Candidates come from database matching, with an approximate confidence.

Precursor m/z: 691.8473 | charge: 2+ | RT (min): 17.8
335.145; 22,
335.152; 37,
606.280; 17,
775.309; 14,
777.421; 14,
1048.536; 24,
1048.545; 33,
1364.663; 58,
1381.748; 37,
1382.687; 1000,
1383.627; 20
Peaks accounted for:
335.152,y_2
606.280,y_4
777.421,b_7
1048.545,b_9
775.309,y_6-NH3
1382.687,p
Possible peptides:
1. VKSYIADRDC[+57.0215]R	60%

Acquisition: Sampled organism(s): Chryseobacterium nematophagum. Conditions of this sample: material: culture supernatant (secreted proteins); time: overnight culture; extract: TCA precipitation. Protein cleavage by trypsin. Which instrument? timsTOF HT.